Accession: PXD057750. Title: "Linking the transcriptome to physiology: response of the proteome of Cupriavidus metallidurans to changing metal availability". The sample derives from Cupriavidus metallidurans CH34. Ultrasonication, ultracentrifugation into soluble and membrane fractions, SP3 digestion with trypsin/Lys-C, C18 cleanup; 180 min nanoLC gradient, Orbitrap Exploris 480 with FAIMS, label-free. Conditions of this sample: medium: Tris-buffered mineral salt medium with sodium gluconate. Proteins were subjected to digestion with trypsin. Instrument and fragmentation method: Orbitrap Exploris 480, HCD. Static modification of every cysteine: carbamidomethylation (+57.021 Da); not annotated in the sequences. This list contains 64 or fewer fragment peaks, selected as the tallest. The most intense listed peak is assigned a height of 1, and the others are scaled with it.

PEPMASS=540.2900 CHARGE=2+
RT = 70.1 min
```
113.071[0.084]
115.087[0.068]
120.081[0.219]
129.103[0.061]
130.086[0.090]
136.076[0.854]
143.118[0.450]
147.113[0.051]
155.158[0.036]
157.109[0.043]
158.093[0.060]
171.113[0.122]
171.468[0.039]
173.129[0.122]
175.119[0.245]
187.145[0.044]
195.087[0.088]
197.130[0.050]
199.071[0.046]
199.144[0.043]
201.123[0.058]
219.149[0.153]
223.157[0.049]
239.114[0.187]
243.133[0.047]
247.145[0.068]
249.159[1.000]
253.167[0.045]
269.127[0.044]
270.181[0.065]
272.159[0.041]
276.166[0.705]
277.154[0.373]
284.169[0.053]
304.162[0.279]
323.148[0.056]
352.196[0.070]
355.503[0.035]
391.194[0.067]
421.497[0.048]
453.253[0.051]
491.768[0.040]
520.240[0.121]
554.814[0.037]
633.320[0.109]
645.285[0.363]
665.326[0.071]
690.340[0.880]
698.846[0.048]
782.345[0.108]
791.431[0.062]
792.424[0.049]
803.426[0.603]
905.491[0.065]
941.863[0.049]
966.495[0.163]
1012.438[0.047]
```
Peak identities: [(175.119, "y1"), (276.166, "y2"), (391.194, "y3"), (520.240, "y4"), (633.320, "y5"), (690.340, "y6"), (803.426, "y7"), (966.495, "y8"), (277.154, "b2"), (157.109, "y1-18"), (158.093, "y1-17"), (249.159, "a2"), (143.118, "int. IG-28"), (171.113, "int. IG"), (243.133, "int. LE"), (136.076, "Imm-Y")]
Top hit: LYIGLEDTR (prob. 99%)
PTMs: none
Molecular formula: C48H78N12O16
Mass error: -0.4 ppm
Share of listed intensity explained: 64%
Bonds covered: 8 of 8
From protein: Cystathionine beta-lyase, PLP-dependent (metC, Q1LNM9)
Position in protein: 377-385
Species: Cupriavidus metallidurans
Neutral mass: 1078.565 Da
Residues the ladder does not order: none